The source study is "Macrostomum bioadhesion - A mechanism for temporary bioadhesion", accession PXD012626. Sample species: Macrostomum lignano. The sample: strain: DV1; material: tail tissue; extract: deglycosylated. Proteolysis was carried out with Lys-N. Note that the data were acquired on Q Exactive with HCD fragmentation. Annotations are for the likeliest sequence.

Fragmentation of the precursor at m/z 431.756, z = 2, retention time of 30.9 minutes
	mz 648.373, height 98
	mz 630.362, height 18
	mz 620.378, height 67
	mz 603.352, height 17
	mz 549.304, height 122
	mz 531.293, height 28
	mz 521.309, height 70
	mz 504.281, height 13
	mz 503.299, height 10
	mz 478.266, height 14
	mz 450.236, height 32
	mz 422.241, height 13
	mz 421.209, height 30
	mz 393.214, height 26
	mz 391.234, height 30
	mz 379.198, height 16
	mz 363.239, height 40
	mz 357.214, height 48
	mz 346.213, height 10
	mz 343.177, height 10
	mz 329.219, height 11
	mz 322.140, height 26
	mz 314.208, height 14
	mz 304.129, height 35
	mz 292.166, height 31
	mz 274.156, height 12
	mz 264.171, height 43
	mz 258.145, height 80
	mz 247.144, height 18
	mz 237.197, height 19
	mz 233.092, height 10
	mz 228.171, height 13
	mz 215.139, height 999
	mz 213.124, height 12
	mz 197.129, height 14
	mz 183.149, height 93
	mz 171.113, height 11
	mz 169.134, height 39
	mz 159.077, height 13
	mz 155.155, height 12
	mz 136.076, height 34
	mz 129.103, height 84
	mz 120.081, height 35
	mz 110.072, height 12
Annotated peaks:
Imm-Y 136.076
y2-H2O 197.129
y2 215.139
int YK-CO 264.171
int YK 292.166
a3 329.219
b3 357.214
a5 620.378
b5-H2O 630.362
b5 648.373
Suggested sequence: KLDYKPV (prob. 40%)
Observed mass: 861.497 Da